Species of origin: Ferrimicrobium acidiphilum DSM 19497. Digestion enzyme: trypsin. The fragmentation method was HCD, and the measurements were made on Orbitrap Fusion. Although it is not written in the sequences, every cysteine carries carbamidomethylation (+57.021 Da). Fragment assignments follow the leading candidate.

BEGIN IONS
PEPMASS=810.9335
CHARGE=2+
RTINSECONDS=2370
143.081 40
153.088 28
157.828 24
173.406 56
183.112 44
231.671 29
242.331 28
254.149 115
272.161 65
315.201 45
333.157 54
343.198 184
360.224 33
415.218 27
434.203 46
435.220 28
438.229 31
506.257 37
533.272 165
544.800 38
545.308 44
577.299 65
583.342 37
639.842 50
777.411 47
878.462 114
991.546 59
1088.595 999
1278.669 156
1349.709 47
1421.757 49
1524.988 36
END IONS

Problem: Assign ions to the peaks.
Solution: 1088.595 [y12]; 343.198 [b4]; 533.272 [b5]; 1278.669 [y13]; 254.149 [b3-H2O]; 878.462 [y10]; 577.299 [y7]; 272.161 [b3]; 991.546 [y11]; 333.157 [internal-AAW[Trp->Kynurenin]]; 639.842 [y13^2+]; 1349.709 [y14]; 777.411 [y9]; 434.203 [internal-TAAW[Trp->Kynurenin]]; 315.201 [a4]; 183.112 [b2-H2O]; 143.081 [internal-AA]; 544.800 [y12^2+]; 506.257 [y6]; 583.342 [internal-PITSIA]; 435.220 [y5]

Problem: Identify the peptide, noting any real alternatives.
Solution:
  VTAAW[Trp->Kynurenin]PITSIAAGSSGK (strong, 90%)

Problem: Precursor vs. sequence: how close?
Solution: The error is +0.3 ppm relative to the theoretical m/z of 810.9332.